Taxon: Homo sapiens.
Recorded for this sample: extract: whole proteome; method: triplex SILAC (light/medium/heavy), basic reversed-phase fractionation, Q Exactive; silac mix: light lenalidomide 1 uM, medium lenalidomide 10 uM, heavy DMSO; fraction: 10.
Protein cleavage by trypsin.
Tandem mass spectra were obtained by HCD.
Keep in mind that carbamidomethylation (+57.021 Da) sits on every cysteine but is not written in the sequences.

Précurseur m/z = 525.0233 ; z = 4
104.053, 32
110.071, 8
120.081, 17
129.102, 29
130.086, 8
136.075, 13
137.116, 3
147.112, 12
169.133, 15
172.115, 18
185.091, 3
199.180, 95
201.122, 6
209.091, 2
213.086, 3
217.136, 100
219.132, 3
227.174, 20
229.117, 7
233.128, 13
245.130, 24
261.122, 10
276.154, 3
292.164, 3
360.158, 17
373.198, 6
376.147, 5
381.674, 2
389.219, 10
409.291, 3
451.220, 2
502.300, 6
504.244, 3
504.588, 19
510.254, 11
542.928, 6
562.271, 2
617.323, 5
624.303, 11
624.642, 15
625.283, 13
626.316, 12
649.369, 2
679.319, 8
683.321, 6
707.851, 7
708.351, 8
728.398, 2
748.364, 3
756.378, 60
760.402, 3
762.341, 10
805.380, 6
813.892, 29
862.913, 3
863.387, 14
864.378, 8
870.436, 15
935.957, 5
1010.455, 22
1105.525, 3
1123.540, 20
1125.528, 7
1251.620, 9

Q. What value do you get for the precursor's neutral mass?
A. The expression (m/z − 1.00728) × 4 evaluates to 2096.064 Da.

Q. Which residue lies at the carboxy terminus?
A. Lysine [K].

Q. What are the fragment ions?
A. 104.053 (imm M), 110.071 (imm H), 120.081 (imm F), 129.102 (y1-18), 130.086 (y1-17), 136.075 (imm Y), 147.112 (y1), 185.091 (int DP-28), 199.180 (a2), 201.122 (int LD-28), 213.086 (int DP), 217.136 (int IM-28), 227.174 (b2), 229.117 (int LD), 233.128 (int PY-28), 245.130 (int IM), 261.122 (int PY), 276.154 (y2), 292.164 (int YK), 360.158 (int MLD), 376.147 (int DPY), 381.674 (y6^2+), 389.219 (int PYK), 502.300 (int PYKI), 504.244 (int DPYK), 504.588 (y12^3+), 510.254 (y4), 542.928 (y13^3+), 562.271 (y9^2+), 617.323 (y10-18^2+), 624.303 (y15^3+), 624.642 (y15^3+ 13C), 625.283 (y5), 626.316 (y10^2+), 649.369 (int PYKIF), 707.851 (y11^2+), 708.351 (y11^2+ 13C), 728.398 (b12-17^2+), 756.378 (y12^2+), 762.341 (y6), 805.380 (y13-17^2+), 813.892 (y13^2+), 863.387 (y7), 870.436 (y14^2+), 935.957 (y15^2+), 1010.455 (y8), 1105.525 (y9-18), 1123.540 (y9), 1251.620 (y10)

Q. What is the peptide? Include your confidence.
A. LIMLDPYKIFTHDSFEK, probability 0.99

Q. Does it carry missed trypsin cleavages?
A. 1, on the C-terminal side of K8.

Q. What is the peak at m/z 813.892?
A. mz=813.892; ion=y13^2+; description=the last 13 residues (DPYKIFTHDSFEK), charge 2+

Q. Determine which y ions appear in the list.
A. y1, y2, y4, y5, y6, y7, y8, y9, y10, y11, y12, y13, y14 and y15.